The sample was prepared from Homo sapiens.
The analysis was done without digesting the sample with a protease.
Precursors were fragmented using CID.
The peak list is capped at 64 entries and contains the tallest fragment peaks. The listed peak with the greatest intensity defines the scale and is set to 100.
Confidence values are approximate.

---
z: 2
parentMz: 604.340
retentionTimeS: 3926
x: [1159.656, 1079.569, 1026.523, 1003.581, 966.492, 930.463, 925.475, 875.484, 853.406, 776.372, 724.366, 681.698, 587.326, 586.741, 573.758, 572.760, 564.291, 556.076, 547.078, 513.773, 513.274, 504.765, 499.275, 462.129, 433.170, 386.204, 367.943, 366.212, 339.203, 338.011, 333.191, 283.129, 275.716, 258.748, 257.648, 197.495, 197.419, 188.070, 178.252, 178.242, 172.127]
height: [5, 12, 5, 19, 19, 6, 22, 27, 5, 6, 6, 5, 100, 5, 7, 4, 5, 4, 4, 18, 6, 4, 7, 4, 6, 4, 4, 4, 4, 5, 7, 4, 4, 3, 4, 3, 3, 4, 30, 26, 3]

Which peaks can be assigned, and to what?
333.191 y(2) +KW
724.366 y(5) +YLD
853.406 y(6) +E
966.492 y(7) +L
1079.569 y(8) +I
875.484 b(7)
1003.581 b(8) +K

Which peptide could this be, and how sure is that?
{"KILEYLDKW": "99%"}